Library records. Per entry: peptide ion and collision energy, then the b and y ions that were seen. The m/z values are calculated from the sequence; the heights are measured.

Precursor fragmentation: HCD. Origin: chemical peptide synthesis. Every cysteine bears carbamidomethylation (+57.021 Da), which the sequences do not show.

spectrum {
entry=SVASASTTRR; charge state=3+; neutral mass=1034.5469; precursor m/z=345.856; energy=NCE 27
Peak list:
x: 425.230, abundance: 100, assignment: y8 2+
x: 389.712, abundance: 15, assignment: y7 2+
x: 187.108, abundance: 8, assignment: b2
x: 175.119, abundance: 6, assignment: y1
x: 346.196, abundance: 6, assignment: y6 2+
x: 474.765, abundance: 3, assignment: y9 2+
x: 310.677, abundance: 2, assignment: y5 2+
x: 620.347, abundance: 2, assignment: y5
x: 533.315, abundance: 1, assignment: y4
x: 691.385, abundance: 1, assignment: y6
x: 267.161, abundance: 1, assignment: y4 2+
x: 258.145, abundance: 1, assignment: b3
}

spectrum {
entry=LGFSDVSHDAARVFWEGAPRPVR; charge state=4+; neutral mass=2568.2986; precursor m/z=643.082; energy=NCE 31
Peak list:
x: 751.382, abundance: 100, assignment: y20 3+
x: 819.412, abundance: 67, assignment: y22 3+
x: 651.006, abundance: 54, assignment: y17 3+
x: 684.029, abundance: 46, assignment: y18 3+
x: 722.371, abundance: 43, assignment: y19 3+
x: 800.405, abundance: 31, assignment: y21 3+
x: 376.730, abundance: 20, assignment: y7 2+
x: 621.996, abundance: 20, assignment: y16 3+
x: 171.113, abundance: 17, assignment: b2
x: 537.967, abundance: 13, assignment: y14 3+
x: 175.119, abundance: 9, assignment: y1
x: 576.309, abundance: 8, assignment: y15 3+
x: 607.825, abundance: 6, assignment: y10 2+
x: 318.181, abundance: 5, assignment: b3
x: 619.309, abundance: 4, assignment: b6
x: 520.240, abundance: 4, assignment: b5
x: 909.434, abundance: 4, assignment: b16 2+
x: 405.213, abundance: 3, assignment: b4
x: 657.359, abundance: 3, assignment: y11 2+
x: 514.288, abundance: 2, assignment: y13 3+
}

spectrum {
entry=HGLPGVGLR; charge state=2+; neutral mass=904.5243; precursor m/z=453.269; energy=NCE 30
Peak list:
x: 598.367, abundance: 100, assignment: y6
x: 768.473, abundance: 64, assignment: y8
x: 195.088, abundance: 50, assignment: b2
x: 308.172, abundance: 31, assignment: b3
x: 711.451, abundance: 23, assignment: y7
x: 175.119, abundance: 6, assignment: y1
x: 501.314, abundance: 4, assignment: y5
x: 618.336, abundance: 3, assignment: b7
x: 299.687, abundance: 2, assignment: y6 2+
x: 345.224, abundance: 2, assignment: y3
x: 561.314, abundance: 1, assignment: b6
x: 731.420, abundance: 1, assignment: b8
x: 405.224, abundance: 1, assignment: b4
}

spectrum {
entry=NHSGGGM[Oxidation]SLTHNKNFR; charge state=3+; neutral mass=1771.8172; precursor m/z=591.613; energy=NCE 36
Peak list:
x: 252.109, abundance: 100, assignment: b2
x: 678.368, abundance: 64, assignment: y5
x: 815.427, abundance: 64, assignment: y6
x: 916.475, abundance: 46, assignment: y7
x: 761.365, abundance: 27, assignment: y14 2+
x: 564.325, abundance: 27, assignment: y4
x: 408.217, abundance: 26, assignment: y6 2+
x: 458.741, abundance: 26, assignment: y7 2+
x: 175.119, abundance: 17, assignment: y1
x: 436.230, abundance: 9, assignment: y3
x: 717.849, abundance: 9, assignment: y13 2+
x: 1116.591, abundance: 7, assignment: y9
x: 339.141, abundance: 6, assignment: b3
}